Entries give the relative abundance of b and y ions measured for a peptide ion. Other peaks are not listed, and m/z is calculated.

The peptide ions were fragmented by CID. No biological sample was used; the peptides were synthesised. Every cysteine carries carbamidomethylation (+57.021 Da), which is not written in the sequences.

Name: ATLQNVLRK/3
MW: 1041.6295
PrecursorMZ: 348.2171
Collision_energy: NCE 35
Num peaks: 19
147.113 1 y1
173.092 14 b2
208.653 1 y3++
258.187 1 y4++
286.176 1 b3
303.214 1 y2
315.208 1 y5++
379.238 11 y6++
414.235 1 b4
416.298 1 y3
435.780 100 y7++
448.769 1 b8++
486.303 29 y8++
515.366 1 y4
528.278 1 b5
627.346 1 b6
629.409 1 y5
740.430 1 b7
757.468 1 y6

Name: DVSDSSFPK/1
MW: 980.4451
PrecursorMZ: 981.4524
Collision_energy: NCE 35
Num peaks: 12
302.135 5 b3
391.234 27 y3
417.162 15 b4
478.266 19 y4
504.194 10 b5
565.298 100 y5
591.226 15 b6
680.325 16 y6
738.294 39 b7
767.357 30 y7
835.347 6 b8
866.425 90 y8

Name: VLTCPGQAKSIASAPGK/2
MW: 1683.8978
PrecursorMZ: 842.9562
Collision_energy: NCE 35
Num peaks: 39
301.187 72 y3
314.207 8 b3
372.224 16 y4
459.256 18 y5
465.274 3 y10++
474.238 9 b4
478.255 2 b9++
529.304 2 y11++
530.293 23 y6
557.814 6 y12++
571.291 4 b5
578.313 4 b11++
606.341 46 y13++
628.312 5 b6
643.377 12 y7
657.348 8 b13++
686.356 58 y14++
692.866 7 b14++
730.409 27 y8
736.880 82 y15++
741.393 55 b15++
756.371 11 b7
769.903 13 b16++
793.422 13 y16++
827.408 18 b8
858.504 15 y9
929.541 19 y10
955.503 4 b9
1042.535 6 b10
1057.600 8 y11
1114.621 7 y12
1155.619 16 b11
1211.674 100 y13
1226.656 8 b12
1313.688 9 b13
1371.705 8 y14
1384.725 55 b14
1472.753 6 y15
1538.800 2 b16

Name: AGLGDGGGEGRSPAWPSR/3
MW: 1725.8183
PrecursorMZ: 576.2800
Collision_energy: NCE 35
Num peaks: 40
175.119 1 y1
180.106 1 y3++
242.150 4 b3
262.151 1 y2
273.145 1 y4++
299.171 2 b4
357.190 3 y6++
359.204 5 y3
400.706 1 y7++
414.198 8 b5
464.218 2 b11++
471.220 1 b6
478.757 2 y8++
507.267 17 y9++
507.734 17 b12++
545.283 4 y4
556.260 2 b13++
571.789 1 y10++
585.263 1 b8
591.779 2 b14++
600.299 9 y11++
616.320 2 y5
628.810 10 y12++
657.321 30 y13++
684.818 3 b15++
713.373 4 y6
714.834 38 y14++
733.345 1 b16++
743.345 100 y15++
771.327 1 b10
776.861 1 b17++
799.887 5 y16++
800.405 8 y7
828.398 4 y17++
927.428 1 b11
956.506 1 y8
1013.528 1 y9
1014.460 1 b12
1182.550 1 b14
1313.635 1 y13

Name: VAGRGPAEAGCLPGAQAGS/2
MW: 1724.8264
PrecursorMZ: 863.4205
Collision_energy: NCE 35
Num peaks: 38
362.167 2 y4
384.235 2 b4
405.217 1 b9++
433.204 1 y5
433.728 1 b10++
441.257 1 b5
490.226 1 y6
538.310 1 b6
570.285 4 b12++
587.278 80 y7
609.347 7 b7
618.811 1 b13++
647.322 1 b14++
682.841 3 b15++
700.362 13 y8
738.389 21 b8
746.870 35 b16++
749.857 1 y16++
778.368 23 y17++
782.388 46 b17++
809.426 14 b9
810.899 33 b18++
813.886 2 y18++
866.448 1 b10
917.415 9 y10
988.452 10 y11
1026.479 14 b11
1117.494 4 y12
1139.563 100 b12
1188.531 1 y13
1236.615 1 b13
1285.584 2 y14
1293.637 2 b14
1342.606 3 y15
1364.674 10 b15
1492.733 1 b16
1498.707 1 y16
1555.728 1 y17

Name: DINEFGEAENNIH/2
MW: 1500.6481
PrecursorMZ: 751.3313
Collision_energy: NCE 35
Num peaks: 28
229.118 2 b2
269.161 4 y2
343.161 7 b3
349.167 1 y6++
383.204 9 y3
442.199 1 y8++
472.204 25 b4
497.247 31 y4
515.733 4 y9++
580.254 4 y10++
619.272 32 b5
626.289 34 y5
637.276 35 y11++
676.294 15 b6
693.818 20 y12++
697.326 86 y6
805.336 21 b7
826.369 19 y7
876.373 17 b8
883.390 100 y8
1005.416 25 b9
1030.459 63 y9
1119.459 8 b10
1159.501 10 y10
1233.502 4 b11
1273.544 5 y11
1346.586 13 b12
1386.628 1 y12

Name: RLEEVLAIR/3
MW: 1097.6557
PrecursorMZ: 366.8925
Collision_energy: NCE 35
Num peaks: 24
144.605 1 y2++
175.119 8 y1
180.124 4 y3++
200.121 1 b3++
236.666 64 y4++
264.642 3 b4++
270.192 3 b2
286.200 10 y5++
288.203 28 y2
314.177 37 b5++
350.721 2 y6++
359.240 100 y3
370.719 1 b6++
399.235 2 b3
406.237 22 b7++
415.243 1 y7++
462.779 2 b8++
472.324 67 y4
528.278 47 b4
571.393 2 y5
627.346 73 b5
700.435 1 y6
740.430 4 b6
811.467 1 b7

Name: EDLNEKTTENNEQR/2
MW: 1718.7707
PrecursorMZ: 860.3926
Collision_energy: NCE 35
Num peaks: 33
245.077 1 b2
303.178 10 y2
358.161 2 b3
432.220 4 y3
445.702 1 y7++
472.204 4 b4
496.226 1 y8++
530.743 1 b9++
546.263 7 y4
560.273 6 y9++
601.246 10 b5
624.794 5 y10++
660.306 37 y5
681.816 12 y11++
709.307 1 b12++
729.341 15 b6
738.358 90 y12++
773.337 1 b13++
789.349 22 y6
795.871 12 y13++
830.389 10 b7
890.396 47 y7
931.437 3 b8
991.444 100 y8
1060.479 10 b9
1119.539 41 y9
1174.522 4 b10
1248.582 11 y10
1288.565 1 b11
1362.624 4 y11
1417.608 4 b12
1475.708 1 y12
1545.666 2 b13

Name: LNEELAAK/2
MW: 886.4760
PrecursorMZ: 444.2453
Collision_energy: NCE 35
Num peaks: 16
147.113 5 y1
218.150 10 y2
228.134 34 b2
266.160 1 y5++
289.187 18 y3
330.682 1 y6++
357.177 9 b3
387.703 4 y7++
402.271 20 y4
486.219 3 b4
531.314 22 y5
599.304 2 b5
660.356 100 y6
670.341 3 b6
741.378 3 b7
774.399 29 y7

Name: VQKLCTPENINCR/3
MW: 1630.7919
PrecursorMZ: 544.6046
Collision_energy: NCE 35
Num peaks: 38
175.119 2 y1
178.618 1 b3++
225.100 1 y3++
228.134 14 b2
235.160 1 b4++
281.642 1 y4++
315.176 2 b5++
335.150 4 y2
338.663 2 y5++
356.229 6 b3
365.699 5 b6++
403.185 4 y6++
414.226 2 b7++
449.193 39 y3
451.711 65 y7++
469.313 6 b4
478.747 8 b8++
502.235 34 y8++
535.769 100 b9++
562.277 14 y4
582.250 3 y9++
592.311 7 b10++
629.344 13 b5
638.792 8 y10++
649.332 4 b11++
676.320 28 y5
702.840 91 y11++
729.347 11 b12++
730.392 27 b6
766.869 17 y12++
805.362 5 y6
827.444 1 b7
902.415 14 y7
956.487 3 b8
1003.463 1 y8
1070.530 2 b9
1163.493 1 y9
1183.614 1 b10

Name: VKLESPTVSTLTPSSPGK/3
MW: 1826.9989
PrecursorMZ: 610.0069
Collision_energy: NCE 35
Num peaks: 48
171.131 1 b3++
204.134 1 y2
228.171 5 b2
235.652 1 b4++
238.129 1 y5++
279.168 1 b5++
286.656 9 y6++
301.187 9 y3
337.179 9 y7++
341.255 2 b3
378.219 1 b7++
388.219 3 y4
393.721 1 y8++
427.753 4 b8++
444.245 3 y9++
470.297 6 b4
471.269 7 b9++
475.251 3 y5
487.761 4 y10++
521.793 7 b10++
537.295 2 y11++
557.329 6 b5
572.304 100 y6
578.335 32 b11++
587.819 2 y12++
628.858 53 b12++
636.346 2 y13++
654.382 1 b6
673.352 89 y7
677.385 2 b13++
679.862 3 y14++
720.901 3 b14++
755.430 12 b7
764.417 15 b15++
786.436 18 y8
800.925 3 y16++
812.943 1 b16++
841.454 1 b17++
854.498 9 b8
864.973 1 y17++
887.483 5 y9
941.530 4 b9
974.515 4 y10
1042.578 5 b10
1073.584 1 y11
1155.662 4 b11
1256.710 3 b12
1271.684 1 y13